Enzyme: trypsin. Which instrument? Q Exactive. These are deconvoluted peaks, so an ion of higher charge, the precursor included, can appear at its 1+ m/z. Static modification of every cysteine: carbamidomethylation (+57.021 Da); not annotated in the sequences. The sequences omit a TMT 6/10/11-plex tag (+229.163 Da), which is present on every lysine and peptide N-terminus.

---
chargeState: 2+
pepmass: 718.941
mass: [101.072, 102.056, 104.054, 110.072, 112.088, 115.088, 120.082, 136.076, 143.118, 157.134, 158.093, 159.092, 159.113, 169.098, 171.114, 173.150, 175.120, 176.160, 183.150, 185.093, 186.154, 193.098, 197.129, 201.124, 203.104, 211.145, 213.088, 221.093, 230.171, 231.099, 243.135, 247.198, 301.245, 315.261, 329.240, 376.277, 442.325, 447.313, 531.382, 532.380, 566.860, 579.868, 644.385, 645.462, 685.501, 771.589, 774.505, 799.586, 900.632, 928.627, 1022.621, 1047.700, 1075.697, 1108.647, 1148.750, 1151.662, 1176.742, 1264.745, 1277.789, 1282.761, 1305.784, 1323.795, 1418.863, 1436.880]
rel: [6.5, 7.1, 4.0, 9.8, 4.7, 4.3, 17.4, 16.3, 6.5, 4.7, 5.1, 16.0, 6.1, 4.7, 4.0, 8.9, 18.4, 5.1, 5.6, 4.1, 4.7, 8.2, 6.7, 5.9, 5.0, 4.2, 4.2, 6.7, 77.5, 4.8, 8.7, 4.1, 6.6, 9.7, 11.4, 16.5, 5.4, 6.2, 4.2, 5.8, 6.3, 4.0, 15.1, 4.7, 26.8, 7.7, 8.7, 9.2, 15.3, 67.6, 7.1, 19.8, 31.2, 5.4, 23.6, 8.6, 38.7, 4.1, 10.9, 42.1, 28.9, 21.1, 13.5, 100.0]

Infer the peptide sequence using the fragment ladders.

Precursor at m/z 718.941 and 2+, hence neutral mass 1435.867 Da.

b series read N-terminus first; origin at a proton (1.007):
b1 329.240: +328.233 = V with the terminal +229.16
b3 799.586: +470.346 = tentatively K(+229.16) + L/I, order unknown
b4 928.627: +129.041 = E
b5 1075.697: +147.070 = F
b6 1176.742: +101.045 = T
b7 1305.784: +129.042 = E
The whole peptide (MH+ - H2O) lies 113.08 above the last b ion, matching L/I

Reading, N- to C-terminus: V{470.346}EFTEL (unresolved stretches are given as masses). Mass does not tell L from I, so L stands for either.

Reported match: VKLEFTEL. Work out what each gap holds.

470.346: K[TMT6plex]L, 470.342 by calculation
The peptide's calculated mass is 1435.869 Da.

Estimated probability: 98%
Fragment matches:
1436.880,p
230.171,intact tag
928.627,b4
1176.742,b6
1075.697,b5
1305.784,b7
1148.750,a6
1047.700,a5
120.082,imm F
900.632,a4
644.385,b7-H2O++
329.240,b1
1277.789,a7
799.586,b3
243.135,y2-H2O
771.589,a3
102.056,imm E
301.245,a1
1108.647,y7
579.868,b6-H2O++